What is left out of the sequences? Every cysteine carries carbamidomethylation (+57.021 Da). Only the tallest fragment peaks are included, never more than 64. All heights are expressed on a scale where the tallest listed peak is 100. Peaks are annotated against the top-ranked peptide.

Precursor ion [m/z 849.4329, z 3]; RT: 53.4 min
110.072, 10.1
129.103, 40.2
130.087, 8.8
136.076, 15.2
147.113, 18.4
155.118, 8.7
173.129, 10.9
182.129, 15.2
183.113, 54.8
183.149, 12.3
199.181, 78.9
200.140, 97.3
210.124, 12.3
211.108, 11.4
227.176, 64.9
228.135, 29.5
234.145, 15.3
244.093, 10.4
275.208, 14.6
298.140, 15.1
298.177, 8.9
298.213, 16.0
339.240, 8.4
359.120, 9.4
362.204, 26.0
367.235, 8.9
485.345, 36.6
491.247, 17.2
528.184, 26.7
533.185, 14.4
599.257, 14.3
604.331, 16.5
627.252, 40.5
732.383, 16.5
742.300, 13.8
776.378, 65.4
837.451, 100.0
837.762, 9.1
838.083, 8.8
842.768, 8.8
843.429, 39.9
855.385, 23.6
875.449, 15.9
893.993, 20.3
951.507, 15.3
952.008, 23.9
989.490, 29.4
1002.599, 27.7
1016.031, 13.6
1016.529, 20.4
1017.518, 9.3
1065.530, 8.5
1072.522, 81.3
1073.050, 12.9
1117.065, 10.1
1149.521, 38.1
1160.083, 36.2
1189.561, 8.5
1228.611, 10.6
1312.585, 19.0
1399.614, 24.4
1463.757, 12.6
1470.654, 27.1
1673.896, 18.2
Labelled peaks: y1 (147.113); y2 (275.208); y4 (485.345); y8 (1002.599); y12 (1463.757); y12++ (732.383); y14 (1673.896); y14++ (837.451); y15++ (893.993); y16++ (951.507); y17++ (1016.031); y18++ (1073.050); y20++ (1160.083); b2 (228.135); y1-H2O (129.103); y1-NH3 (130.087); b2-H2O (210.124); b2-NH3 (211.108); b3-NH3 (298.140); b7-H2O (742.300); b8-H2O (855.385); b10-H2O (1065.530); a2 (200.140); p-H2O+++ (843.429); int. PIS (298.177); int. PLK (339.240); int. NED (359.120); Y immonium (136.076); y16++ isotope (952.008); y17++ isotope (1016.529)
Leading candidate: QVSSNEDLPISMENPYKEPLKK
Posterior probability: 99%
Bond coverage: 11 of 21
Residues whose order the peaks leave open: Q1-V2, P9-I10, S11-N14, P15-E18, P19-L20

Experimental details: Origin (species): Homo sapiens. Experimental condition: material: kidney tissue; method: LC-MS/MS, Q Exactive HF. Tandem mass spectra were obtained by HCD.